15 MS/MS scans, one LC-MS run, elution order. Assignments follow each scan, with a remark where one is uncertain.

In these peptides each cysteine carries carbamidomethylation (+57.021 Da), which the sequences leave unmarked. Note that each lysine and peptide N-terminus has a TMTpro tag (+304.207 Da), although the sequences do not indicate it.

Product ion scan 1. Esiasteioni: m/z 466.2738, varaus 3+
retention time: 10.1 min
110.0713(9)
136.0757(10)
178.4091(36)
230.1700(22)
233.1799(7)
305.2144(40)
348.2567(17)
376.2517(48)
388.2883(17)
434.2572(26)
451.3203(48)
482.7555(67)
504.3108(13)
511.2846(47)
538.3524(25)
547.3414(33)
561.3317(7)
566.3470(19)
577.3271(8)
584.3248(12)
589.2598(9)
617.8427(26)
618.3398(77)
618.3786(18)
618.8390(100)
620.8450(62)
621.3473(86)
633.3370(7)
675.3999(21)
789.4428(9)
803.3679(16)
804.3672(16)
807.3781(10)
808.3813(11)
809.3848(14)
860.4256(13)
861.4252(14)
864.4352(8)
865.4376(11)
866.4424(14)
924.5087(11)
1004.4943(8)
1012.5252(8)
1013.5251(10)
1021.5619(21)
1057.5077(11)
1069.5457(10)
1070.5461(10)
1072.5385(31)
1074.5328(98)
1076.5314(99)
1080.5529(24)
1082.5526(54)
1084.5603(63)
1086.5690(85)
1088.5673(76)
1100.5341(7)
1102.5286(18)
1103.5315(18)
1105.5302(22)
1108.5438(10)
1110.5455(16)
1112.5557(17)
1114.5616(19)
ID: APGWTEK (outside chance, 20%); or APQGSNSK (outside chance, 15%)
Interpreted peaks (best match):
b1: 376.2517
y1: 451.3203
y6(2+): 511.2846
tag ion: 305.2144
y6: 1021.5619
a1: 348.2567
y5: 924.5087

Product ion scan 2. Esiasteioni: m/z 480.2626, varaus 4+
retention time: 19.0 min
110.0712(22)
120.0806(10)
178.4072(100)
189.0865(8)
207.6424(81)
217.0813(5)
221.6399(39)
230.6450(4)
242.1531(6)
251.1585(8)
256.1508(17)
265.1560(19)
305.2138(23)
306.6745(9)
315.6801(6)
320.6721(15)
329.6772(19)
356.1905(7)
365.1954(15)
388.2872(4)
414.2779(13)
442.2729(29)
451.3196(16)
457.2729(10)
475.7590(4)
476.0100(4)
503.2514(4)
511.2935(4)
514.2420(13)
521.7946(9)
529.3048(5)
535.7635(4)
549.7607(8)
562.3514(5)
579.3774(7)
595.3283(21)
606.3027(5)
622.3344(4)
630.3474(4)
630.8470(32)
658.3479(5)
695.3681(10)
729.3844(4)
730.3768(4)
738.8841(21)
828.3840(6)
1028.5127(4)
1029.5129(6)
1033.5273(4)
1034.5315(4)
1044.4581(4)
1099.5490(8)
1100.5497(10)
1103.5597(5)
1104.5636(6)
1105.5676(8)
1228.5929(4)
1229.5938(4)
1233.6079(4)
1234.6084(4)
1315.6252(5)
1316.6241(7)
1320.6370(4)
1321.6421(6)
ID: HSEAFEALQQK, carrying a sodium ion in place of a proton (+21.982 Da) at an undetermined site (probable, 90%)
Interpreted peaks:
b1(2+): 221.6399
y8(2+): 630.8470
b1: 442.2729
tag ion: 305.2138
immonium H: 110.0712
y7(2+): 595.3283
y10(2+): 738.8841
b3(2+): 329.6772
b2(2+): 265.1560
b2-H2O(2+): 256.1508
y1: 451.3196
b3-H2O(2+): 320.6721
b4(2+): 365.1954
a1: 414.2779
b6(2+): 514.2420
immonium F: 120.0806
y9(2+): 695.3681
y6(2+): 521.7946
b7(2+): 549.7607
internal SE-CO: 189.0865
b4-H2O(2+): 356.1905
y2: 579.3774
b9-H2O: 1321.6421
internal SE: 217.0813
y2-NH3: 562.3514
b3: 658.3479
b8(2+): 606.3027
b2: 529.3048
b4: 729.3844
a3: 630.3474
precursor-H2O(4+): 475.7590
y10-NH3(2+): 730.3768
precursor-NH3(4+): 476.0100
y8-NH3(2+): 622.3344
b2-H2O: 511.2935

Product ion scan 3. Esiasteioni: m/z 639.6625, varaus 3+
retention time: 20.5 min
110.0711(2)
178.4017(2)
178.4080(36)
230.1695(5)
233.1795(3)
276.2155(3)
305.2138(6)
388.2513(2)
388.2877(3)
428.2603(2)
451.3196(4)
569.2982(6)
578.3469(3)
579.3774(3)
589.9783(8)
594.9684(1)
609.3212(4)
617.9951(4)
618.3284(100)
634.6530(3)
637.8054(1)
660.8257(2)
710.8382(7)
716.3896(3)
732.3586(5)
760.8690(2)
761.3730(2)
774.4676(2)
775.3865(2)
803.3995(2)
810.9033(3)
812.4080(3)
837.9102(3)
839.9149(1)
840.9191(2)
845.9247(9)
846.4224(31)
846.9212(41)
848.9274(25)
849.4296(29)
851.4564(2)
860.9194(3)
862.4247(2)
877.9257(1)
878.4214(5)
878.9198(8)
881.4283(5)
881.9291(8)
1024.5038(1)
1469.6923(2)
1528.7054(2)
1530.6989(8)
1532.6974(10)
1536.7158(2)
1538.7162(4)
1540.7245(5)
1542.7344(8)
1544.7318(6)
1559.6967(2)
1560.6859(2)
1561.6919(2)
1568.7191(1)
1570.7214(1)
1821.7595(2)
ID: unassigned

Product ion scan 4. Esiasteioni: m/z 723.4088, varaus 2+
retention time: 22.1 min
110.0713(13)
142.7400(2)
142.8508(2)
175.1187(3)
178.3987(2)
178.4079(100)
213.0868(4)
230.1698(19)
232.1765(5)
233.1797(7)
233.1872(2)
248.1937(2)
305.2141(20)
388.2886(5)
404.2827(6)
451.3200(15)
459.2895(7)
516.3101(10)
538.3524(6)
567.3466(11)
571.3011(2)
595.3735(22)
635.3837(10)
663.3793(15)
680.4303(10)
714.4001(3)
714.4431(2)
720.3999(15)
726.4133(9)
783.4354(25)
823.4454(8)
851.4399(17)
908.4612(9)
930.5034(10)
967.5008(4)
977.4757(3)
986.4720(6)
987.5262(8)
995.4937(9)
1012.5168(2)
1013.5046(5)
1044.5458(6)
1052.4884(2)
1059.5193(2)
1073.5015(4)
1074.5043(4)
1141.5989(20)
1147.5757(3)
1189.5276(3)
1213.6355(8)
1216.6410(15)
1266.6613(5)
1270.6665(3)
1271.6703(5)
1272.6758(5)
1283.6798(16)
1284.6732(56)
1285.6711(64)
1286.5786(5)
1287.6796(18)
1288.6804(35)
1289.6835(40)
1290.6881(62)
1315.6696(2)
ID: PGGFGMGSK (secure, 99%)
Interpreted peaks:
y5: 783.4354
y3: 595.3735
tag ion: 305.2141
b6: 851.4399
y1: 451.3200
b4: 663.3793
b5: 720.3999
y6: 930.5034
b3: 516.3101
a4: 635.3837
b8: 995.4937
y4: 726.4133
b7: 908.4612
y7: 987.5262
a6: 823.4454
b2: 459.2895
y2: 538.3524
y8: 1044.5458
a8: 967.5008
precursor-H2O(2+): 714.4001
b8-H2O: 977.4757

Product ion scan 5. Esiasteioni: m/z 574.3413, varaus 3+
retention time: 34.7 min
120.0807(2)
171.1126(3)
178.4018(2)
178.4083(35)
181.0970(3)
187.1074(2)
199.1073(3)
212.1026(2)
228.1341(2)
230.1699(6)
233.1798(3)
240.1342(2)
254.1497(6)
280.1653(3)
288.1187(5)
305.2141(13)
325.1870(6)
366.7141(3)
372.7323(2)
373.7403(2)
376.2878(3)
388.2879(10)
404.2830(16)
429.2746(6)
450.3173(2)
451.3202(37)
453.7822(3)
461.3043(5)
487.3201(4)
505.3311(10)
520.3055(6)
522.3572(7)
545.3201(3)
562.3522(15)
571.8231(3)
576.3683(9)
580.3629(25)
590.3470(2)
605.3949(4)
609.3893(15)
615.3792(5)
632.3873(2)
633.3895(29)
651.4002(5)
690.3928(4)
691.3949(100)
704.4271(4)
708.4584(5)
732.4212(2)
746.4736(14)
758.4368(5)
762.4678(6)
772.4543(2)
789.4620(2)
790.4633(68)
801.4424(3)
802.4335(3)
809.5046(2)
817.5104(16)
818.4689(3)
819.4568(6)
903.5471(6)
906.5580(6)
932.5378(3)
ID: not identified

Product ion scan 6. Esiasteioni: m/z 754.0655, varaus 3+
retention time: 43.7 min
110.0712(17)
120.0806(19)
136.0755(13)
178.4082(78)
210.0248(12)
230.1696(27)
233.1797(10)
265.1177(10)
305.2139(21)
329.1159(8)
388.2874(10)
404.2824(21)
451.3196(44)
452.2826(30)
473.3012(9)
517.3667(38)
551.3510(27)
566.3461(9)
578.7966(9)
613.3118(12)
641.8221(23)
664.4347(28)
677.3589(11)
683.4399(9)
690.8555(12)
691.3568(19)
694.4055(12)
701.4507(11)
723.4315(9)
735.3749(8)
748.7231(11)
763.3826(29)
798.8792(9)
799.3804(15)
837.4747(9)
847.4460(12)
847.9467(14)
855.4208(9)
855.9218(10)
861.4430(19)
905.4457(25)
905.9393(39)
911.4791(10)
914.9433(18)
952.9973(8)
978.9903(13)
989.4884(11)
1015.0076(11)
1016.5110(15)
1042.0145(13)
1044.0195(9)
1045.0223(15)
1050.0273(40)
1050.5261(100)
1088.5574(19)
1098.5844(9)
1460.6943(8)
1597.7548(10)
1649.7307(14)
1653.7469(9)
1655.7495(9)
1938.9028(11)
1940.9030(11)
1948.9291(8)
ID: unknown

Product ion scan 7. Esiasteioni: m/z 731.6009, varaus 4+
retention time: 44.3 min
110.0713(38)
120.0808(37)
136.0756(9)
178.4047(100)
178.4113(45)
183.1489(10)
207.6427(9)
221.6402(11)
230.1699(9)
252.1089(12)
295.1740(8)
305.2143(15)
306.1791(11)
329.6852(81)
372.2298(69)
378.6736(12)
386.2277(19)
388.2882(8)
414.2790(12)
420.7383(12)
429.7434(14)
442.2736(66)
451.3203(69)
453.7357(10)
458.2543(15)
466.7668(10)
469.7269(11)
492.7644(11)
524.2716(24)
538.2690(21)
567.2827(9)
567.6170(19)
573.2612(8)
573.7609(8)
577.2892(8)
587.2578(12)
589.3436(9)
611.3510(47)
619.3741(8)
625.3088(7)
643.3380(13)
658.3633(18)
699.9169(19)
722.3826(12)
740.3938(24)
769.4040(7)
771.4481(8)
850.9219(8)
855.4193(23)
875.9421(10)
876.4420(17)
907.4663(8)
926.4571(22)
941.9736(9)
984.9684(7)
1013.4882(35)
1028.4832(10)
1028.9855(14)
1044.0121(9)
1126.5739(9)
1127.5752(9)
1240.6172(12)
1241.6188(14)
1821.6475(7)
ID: HFS(+79.97)ISGCPLYHNLSADECK (secure, 99%)
Interpreted peaks:
b3-H3PO4(2+): 329.6852
y1: 451.3203
b1: 442.2736
y2: 611.3510
immonium H: 110.0713
immonium F: 120.0808
y3: 740.3938
y4: 855.4193
y5: 926.4571
b7-H3PO4(2+): 538.2690
b4-H3PO4(2+): 386.2277
b3-H3PO4: 658.3633
y12(2+) iso1: 876.4420
b6-H3PO4(2+): 458.2543
tag ion: 305.2143
y8 iso1: 1241.6188
b5-H3PO4(2+): 429.7434
b9-H3PO4(2+): 643.3380
y8: 1240.6172
a1: 414.2790
b7(2+): 587.2578
internal HN: 252.1089
b3(2+): 378.6736
y3-H2O: 722.3826
b1(2+): 221.6402
b5-H2O(2+): 469.7269
y2(2+): 306.1791
y12(2+): 875.9421
y7 iso1: 1127.5752
y7: 1126.5739
immonium Y: 136.0756
b2: 589.3436
b2(2+): 295.1740
b4-H3PO4: 771.4481
internal PLYHN: 625.3088

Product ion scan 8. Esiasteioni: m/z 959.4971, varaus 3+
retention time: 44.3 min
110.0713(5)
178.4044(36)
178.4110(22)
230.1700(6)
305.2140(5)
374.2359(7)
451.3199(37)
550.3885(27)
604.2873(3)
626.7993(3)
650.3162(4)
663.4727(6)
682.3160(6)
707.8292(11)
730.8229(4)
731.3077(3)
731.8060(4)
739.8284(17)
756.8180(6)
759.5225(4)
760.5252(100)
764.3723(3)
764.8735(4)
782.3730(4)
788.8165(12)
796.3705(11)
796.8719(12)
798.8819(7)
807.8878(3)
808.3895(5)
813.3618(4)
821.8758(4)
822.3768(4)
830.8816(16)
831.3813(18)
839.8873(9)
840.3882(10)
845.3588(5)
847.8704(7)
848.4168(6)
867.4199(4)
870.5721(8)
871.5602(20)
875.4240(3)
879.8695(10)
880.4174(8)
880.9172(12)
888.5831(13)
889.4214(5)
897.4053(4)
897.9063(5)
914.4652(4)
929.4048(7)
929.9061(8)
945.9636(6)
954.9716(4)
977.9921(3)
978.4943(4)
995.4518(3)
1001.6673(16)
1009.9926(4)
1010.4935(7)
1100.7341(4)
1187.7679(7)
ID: S(+79.97)TSSAM(+15.99)SGSHQDLSVIQPIVK (favoured, 70%); or STS(+79.97)SAM(+15.99)SGSHQDLSVIQPIVK (outside chance, 10%); or STSS(+79.97)AM(+15.99)SGSHQDLSVIQPIVK (outside chance, 10%)
Interpreted peaks (best match):
y4: 760.5252
y1: 451.3199
y2: 550.3885
y5-NH3: 871.5602
b12-H3PO4(2+): 739.8284
y6: 1001.6673
y5: 888.5831
b13-H3PO4(2+) iso1: 796.8719
b12(2+): 788.8165
b13-H3PO4(2+): 796.3705
b14-H3PO4(2+) iso1: 840.3882
b14-H2O(2+): 879.8695
b14-H3PO4(2+): 839.8873
b15-H2O(2+) iso1: 929.9061
b17-H3PO4(2+) iso1: 1010.4935
y8: 1187.7679
b15-H2O(2+): 929.4048
b16-H3PO4(2+): 945.9636
b11-H3PO4(2+): 682.3160
y3: 663.4727
b13(2+): 845.3588
immonium H: 110.0713
tag ion: 305.2140
b15-H3PO4(2+): 889.4214
b6-H3PO4: 867.4199
b11(2+) iso1: 731.8060
b17-H3PO4(2+): 1009.9926
y7: 1100.7341
b11(2+): 731.3077

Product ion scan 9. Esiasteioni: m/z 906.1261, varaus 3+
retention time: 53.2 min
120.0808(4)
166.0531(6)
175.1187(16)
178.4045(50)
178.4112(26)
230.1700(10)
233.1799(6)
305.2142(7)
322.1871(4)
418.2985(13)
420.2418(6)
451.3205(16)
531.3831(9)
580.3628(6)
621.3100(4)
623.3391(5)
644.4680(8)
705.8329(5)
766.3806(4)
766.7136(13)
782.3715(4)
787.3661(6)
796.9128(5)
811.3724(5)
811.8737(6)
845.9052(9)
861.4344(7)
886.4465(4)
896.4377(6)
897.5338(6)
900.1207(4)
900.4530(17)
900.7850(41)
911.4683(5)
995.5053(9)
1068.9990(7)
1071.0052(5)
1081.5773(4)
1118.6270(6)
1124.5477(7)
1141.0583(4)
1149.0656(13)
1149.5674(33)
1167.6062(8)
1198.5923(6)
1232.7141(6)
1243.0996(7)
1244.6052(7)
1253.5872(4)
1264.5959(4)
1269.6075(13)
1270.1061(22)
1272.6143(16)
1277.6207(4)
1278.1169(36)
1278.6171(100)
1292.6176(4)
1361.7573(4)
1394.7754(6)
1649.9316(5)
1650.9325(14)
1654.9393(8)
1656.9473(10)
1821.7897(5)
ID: DKNEQAFEEVFQNANFR with a sodium ion in place of a proton (+21.982 Da) (unlocalised) (favoured, 75%)
Interpreted peaks:
precursor-NH3(3+) iso1: 900.7850
y16(2+) iso1: 1149.5674
precursor-NH3(3+): 900.4530
y1: 175.1187
y16(2+): 1149.0656
y8: 995.5053
tag ion: 305.2142
b9(2+): 861.4344
y9: 1124.5477
y7: 896.4377
b1: 420.2418
b5(2+): 623.3391
b8(2+): 796.9128
immonium F: 120.0808
precursor-H2O(3+): 900.1207
y16(3+): 766.3806
y2: 322.1871
y5: 621.3100
y10: 1253.5872

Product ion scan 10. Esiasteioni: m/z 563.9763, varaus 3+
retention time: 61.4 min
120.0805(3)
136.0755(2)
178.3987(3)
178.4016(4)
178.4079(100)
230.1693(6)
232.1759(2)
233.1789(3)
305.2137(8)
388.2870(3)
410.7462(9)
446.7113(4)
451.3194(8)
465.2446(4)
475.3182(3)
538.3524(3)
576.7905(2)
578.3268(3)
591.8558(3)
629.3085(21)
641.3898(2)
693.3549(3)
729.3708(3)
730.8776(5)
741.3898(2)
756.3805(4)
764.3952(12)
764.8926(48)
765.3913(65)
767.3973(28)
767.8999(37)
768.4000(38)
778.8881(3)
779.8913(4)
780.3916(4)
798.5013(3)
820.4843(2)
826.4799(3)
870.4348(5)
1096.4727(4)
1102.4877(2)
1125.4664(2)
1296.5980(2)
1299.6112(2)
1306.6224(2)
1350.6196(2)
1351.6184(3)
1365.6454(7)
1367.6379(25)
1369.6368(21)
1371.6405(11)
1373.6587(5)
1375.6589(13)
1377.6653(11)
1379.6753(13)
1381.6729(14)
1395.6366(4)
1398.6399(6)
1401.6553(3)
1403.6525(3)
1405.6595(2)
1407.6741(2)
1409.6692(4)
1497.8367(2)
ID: no confident match

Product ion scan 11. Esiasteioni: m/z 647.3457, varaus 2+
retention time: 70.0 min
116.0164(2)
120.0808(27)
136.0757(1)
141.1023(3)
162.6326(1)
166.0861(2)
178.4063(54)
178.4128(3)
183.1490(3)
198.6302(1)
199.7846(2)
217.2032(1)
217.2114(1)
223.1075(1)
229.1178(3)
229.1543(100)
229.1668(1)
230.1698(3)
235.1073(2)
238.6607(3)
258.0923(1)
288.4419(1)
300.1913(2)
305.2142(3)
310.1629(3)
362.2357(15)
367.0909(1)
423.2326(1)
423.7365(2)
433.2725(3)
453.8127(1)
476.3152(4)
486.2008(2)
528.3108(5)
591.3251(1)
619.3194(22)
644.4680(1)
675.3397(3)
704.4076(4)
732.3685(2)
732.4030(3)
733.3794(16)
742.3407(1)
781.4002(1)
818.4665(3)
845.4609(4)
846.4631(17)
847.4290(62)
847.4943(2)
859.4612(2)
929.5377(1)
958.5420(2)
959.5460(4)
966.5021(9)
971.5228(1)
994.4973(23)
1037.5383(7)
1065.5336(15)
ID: GPCLDFAPL (secure, 99%)
Interpreted peaks:
y2: 229.1543
b5: 847.4290
immonium F: 120.0808
b6: 994.4973
b3: 619.3194
b7: 1065.5336
b1: 362.2357
a6: 966.5021
a7: 1037.5383
a4: 704.4076
tag ion: 305.2142
b4: 732.4030
internal LD: 229.1178
y3: 300.1913
internal PCLD: 486.2008
a3: 591.3251
internal PC: 258.0923

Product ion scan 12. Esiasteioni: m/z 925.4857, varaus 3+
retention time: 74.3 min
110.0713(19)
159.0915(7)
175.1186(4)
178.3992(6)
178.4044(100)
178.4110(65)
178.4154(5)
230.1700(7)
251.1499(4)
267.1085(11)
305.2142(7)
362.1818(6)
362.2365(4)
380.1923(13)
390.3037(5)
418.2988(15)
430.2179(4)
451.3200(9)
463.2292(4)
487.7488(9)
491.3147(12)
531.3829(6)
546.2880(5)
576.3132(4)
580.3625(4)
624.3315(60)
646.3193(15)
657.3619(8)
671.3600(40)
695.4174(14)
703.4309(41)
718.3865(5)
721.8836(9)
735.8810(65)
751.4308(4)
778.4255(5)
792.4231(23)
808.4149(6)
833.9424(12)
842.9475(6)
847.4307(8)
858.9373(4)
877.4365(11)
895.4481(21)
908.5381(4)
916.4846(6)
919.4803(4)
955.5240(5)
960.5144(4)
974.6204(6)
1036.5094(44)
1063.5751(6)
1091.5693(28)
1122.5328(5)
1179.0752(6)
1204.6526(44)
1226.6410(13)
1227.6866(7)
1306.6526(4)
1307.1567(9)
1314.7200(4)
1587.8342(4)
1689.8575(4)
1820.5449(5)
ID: no peptide assigned

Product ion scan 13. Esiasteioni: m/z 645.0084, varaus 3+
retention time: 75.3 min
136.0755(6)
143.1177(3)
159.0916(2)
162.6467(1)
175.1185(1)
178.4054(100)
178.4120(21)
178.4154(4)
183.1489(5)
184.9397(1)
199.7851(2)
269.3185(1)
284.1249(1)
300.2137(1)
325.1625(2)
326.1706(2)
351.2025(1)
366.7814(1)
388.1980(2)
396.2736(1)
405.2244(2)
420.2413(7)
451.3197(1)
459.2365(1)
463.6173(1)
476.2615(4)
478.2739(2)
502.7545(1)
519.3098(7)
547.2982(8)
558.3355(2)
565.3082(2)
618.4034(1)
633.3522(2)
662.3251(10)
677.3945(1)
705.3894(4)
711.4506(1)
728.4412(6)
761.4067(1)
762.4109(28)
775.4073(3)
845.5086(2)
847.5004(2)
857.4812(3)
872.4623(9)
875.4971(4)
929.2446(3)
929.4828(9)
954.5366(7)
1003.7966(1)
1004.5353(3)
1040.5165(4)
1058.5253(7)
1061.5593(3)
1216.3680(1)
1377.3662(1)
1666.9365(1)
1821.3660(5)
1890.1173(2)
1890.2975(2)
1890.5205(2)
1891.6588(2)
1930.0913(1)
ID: DVWGIEGPIDAAFT(-18.01)R (probable, 90%)
Interpreted peaks:
b4: 762.4109
y6: 662.3251
y8: 872.4623
y9: 929.4828
y5: 547.2982
y10: 1058.5253
b2: 519.3098
b1: 420.2413
b5: 875.4971
b3: 705.3894
y10-H2O: 1040.5165
y4: 476.2615
b7: 1061.5593
b6: 1004.5353
b5-H2O: 857.4812
y7: 775.4073
internal PID: 326.1706
immonium W: 159.0916
y3-NH3: 388.1980
y3: 405.2244
a5: 847.5004
a3: 677.3945
internal EGP: 284.1249
y4-NH3: 459.2365
y1: 175.1185

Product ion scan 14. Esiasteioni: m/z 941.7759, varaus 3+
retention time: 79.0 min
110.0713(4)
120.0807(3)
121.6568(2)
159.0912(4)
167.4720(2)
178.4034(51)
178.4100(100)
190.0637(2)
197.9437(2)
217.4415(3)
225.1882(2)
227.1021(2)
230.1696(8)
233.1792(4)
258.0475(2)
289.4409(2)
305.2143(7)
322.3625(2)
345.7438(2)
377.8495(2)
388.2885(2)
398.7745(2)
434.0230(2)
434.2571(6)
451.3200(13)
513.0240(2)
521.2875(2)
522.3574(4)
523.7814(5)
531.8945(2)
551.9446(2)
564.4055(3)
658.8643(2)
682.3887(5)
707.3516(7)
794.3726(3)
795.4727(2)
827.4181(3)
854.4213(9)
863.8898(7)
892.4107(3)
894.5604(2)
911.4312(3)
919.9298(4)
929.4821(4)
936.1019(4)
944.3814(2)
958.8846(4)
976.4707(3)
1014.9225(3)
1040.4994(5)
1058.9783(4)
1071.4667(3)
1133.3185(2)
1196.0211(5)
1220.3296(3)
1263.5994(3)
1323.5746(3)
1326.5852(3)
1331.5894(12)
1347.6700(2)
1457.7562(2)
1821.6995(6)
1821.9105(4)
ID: ESADFWCFECEQLLCAK and a sodium ion in place of a proton (+21.982 Da), position not fixed by the fragments (probable, 90%)
Interpreted peaks:
y1: 451.3200
b5: 854.4213
b4: 707.3516
tag ion: 305.2143
b1: 434.2571
y3: 682.3887
b6: 1040.4994
y13(2+): 1058.9783
immonium W: 159.0912
precursor-NH3(3+): 936.1019
y2: 522.3574
immonium F: 120.0807
y11(2+): 892.4107
y8: 1347.6700
b2: 521.2875
y4: 795.4727

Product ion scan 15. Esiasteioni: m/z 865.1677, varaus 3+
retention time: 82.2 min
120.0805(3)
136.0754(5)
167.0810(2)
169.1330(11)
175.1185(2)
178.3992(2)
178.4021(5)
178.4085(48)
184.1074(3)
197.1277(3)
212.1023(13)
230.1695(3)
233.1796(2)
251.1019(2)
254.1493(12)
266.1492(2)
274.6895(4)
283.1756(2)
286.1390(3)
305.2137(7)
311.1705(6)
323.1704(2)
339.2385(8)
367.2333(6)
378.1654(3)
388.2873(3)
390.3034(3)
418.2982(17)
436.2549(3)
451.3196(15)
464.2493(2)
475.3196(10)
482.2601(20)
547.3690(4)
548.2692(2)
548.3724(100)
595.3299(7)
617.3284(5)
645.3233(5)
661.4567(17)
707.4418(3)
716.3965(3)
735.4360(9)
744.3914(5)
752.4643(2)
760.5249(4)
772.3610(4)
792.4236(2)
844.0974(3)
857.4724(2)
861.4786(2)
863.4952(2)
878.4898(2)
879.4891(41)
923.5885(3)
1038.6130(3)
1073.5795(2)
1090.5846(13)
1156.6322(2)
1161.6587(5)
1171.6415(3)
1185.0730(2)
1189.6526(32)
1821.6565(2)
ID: IGP(+15.99)YQPNVPVGIDYVIPK (outside chance, 25%); or IGPYQP(+15.99)NVPVGIDYVIPK (outside chance, 10%)
Interpreted peaks (best match):
y2: 548.3724
b5: 879.4891
b8: 1189.6526
internal PVGID: 482.2601
b1: 418.2982
y3: 661.4567
y1: 451.3196
internal PN: 212.1023
b7: 1090.5846
internal PVG: 254.1493
internal VP-CO: 169.1330
b2: 475.3196
tag ion: 305.2137
internal PNV: 311.1705
internal PVGI: 367.2333
internal PVGIDY: 645.3233
a8: 1161.6587
immonium Y: 136.0754
y4: 760.5249
y2(2+): 274.6895
y6: 1038.6130
internal VP: 197.1277
internal GID: 286.1390
a1: 390.3034
internal PN-CO: 184.1074
y5: 923.5885
b8-H2O: 1171.6415
internal DYV: 378.1654
b5-H2O: 861.4786
y11(2+): 752.4643

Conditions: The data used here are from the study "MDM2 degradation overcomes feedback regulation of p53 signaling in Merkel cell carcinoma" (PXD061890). Sampled organism(s): Homo sapiens. enzyme=trypsin. Recorded with HCD fragmentation (instrument: Orbitrap Fusion Lumos).